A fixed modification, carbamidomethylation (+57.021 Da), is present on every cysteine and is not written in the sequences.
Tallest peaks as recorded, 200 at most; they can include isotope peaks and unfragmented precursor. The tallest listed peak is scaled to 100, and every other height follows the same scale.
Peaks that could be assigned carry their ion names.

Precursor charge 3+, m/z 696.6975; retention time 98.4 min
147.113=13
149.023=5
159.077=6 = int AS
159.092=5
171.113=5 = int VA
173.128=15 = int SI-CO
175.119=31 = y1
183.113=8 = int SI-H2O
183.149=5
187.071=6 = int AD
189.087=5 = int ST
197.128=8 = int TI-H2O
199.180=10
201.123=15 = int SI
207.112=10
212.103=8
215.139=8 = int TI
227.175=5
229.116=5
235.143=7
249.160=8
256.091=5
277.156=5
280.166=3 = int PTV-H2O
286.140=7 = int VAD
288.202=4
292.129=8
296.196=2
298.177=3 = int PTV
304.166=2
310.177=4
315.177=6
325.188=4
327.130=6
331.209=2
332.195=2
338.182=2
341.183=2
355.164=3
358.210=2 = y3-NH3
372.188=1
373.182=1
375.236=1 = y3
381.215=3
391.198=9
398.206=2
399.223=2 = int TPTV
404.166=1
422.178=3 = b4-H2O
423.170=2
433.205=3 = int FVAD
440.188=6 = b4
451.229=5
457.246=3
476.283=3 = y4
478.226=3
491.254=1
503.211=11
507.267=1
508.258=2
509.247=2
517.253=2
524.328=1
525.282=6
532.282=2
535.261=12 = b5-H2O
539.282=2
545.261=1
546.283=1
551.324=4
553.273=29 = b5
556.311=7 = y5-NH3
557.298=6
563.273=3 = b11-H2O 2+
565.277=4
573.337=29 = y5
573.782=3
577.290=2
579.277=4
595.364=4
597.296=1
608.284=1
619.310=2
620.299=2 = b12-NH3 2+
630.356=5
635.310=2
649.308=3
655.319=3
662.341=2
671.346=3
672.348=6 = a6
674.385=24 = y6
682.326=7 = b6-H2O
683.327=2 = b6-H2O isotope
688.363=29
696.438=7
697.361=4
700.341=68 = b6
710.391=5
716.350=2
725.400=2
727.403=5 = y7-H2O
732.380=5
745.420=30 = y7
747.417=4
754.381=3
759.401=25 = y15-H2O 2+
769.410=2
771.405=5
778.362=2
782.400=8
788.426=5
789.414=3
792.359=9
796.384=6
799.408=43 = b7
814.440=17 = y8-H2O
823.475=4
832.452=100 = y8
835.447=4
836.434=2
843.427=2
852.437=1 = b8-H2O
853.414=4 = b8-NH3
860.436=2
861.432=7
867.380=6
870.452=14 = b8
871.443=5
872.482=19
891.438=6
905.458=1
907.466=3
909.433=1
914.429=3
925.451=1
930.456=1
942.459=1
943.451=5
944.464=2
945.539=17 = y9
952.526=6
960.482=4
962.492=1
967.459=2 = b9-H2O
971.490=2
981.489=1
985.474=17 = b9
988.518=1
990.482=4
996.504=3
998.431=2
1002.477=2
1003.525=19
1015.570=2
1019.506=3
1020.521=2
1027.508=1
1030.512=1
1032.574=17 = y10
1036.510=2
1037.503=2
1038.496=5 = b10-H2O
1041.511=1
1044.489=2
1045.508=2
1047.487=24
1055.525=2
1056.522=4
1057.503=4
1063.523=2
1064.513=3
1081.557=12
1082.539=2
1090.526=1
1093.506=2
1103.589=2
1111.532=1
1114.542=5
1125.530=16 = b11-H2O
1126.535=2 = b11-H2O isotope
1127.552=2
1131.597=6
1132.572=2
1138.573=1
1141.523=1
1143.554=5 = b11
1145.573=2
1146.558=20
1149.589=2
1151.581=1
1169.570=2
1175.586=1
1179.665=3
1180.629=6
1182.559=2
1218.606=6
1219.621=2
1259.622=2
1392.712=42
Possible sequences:
#1 HNSTIFVADASISATPTVTR | 99%
Molecular formula: C90H146N26O31 | Precursor mass error: +2.8 ppm | Matched intensity: 50% | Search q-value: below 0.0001 | Taxon: Schistosoma mansoni | Measured neutral mass: 2087.071 Da

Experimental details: Organism: Schistosoma mansoni. Enzyme used for proteolysis: trypsin.